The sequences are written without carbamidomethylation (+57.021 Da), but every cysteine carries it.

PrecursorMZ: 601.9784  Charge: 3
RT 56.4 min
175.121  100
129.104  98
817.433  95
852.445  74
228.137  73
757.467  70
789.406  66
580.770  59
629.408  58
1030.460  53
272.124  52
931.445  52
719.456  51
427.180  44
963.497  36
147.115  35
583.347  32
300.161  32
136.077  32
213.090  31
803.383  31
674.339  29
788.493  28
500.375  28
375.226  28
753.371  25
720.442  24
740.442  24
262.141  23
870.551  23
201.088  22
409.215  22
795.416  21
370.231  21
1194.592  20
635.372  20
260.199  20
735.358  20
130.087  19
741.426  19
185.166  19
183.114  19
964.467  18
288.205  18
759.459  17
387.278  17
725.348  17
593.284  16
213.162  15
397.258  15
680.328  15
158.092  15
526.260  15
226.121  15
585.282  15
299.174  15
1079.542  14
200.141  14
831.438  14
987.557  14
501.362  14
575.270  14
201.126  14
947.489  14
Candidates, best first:
- INAPDVDVQGPDWHLK | firm
PTMs: none
Formula: C81H122N22O25
Theoretical neutral mass: 1802.8951 Da
Precursor mass error: +10.1 ppm
Explained intensity: 25%
Bonds covered: 10 of 15
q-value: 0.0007
Peptide ends: one end was not made by the enzyme
Fragment annotation: y(1)-H2O 129.104, y(1)-NH3 130.087, y(1) 147.115, a(2) 200.141, b(2) 228.137, y(2) 260.199, b(3) 299.174, y(3) 397.258, y(4) 583.347, b(6)-NH3 593.284, b(7) 725.348, y(13)++ 753.371, y(6) 795.416, y(7) 852.445, y(10) 1194.592

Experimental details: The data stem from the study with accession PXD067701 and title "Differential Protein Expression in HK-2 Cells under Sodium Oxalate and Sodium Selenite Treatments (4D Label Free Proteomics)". The sample comes from Homo sapiens. Experimental condition: strain: HK-2; material: cells. Digest: trypsin. Mass spectrometer Q Exactive, fragmentation HCD.